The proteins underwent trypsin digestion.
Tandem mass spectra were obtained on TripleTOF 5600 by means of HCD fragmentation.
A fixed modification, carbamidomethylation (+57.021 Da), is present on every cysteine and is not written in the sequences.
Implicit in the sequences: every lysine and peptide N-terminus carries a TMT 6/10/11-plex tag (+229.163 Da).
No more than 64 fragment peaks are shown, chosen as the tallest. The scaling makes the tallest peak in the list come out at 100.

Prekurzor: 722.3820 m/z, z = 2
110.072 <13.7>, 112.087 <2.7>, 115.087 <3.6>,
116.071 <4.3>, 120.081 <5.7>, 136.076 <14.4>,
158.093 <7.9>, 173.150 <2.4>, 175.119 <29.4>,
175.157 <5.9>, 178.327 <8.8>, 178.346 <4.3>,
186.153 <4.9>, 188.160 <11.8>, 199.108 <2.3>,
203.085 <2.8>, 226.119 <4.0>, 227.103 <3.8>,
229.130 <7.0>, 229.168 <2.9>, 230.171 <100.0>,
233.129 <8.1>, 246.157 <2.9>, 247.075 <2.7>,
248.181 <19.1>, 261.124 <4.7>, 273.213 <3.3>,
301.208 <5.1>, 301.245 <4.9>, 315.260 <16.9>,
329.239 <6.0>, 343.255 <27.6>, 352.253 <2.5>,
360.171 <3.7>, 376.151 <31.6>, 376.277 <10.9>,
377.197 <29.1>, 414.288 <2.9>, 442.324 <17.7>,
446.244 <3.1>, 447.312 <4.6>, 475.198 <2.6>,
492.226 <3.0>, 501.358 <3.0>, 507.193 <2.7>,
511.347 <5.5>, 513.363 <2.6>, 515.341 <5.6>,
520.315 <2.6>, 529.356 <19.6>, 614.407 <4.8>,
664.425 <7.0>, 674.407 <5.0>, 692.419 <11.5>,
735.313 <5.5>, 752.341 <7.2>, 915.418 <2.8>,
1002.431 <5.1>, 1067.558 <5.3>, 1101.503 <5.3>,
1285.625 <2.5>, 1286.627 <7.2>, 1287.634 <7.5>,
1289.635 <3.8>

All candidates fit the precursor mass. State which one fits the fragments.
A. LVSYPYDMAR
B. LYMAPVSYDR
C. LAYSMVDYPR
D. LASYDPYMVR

A = LVSYPYDMAR. Number of matched b and y ions: 12 for A, 3 for B, 4 for C and 4 for D.

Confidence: 99%
Interpreted peaks: 230.171: cleaved tag, 376.151: int(PYD), 175.119: y(1), 377.197: y(3), 343.255: b(1), 529.356: b(3), 442.324: b(2), 315.260: a(1), 136.076: immonium Y, 692.419: b(4), 233.129: int(YP-CO), 158.093: y(1)-NH3, 752.341: y(6), 664.425: a(4), 229.130: y(2)-NH3, 511.347: b(3)-H2O, 735.313: y(6)-NH3, 1067.558: b(7), 1101.503: y(9), 1002.431: y(8), 674.407: b(4)-H2O, 261.124: int(YP), 360.171: y(3)-NH3, 492.226: y(4), 501.358: a(3), 246.157: y(2), 203.085: int(MA), 247.075: int(DM), 112.087: immonium R-NH3, 507.193: int(PYDM), 475.198: y(4)-NH3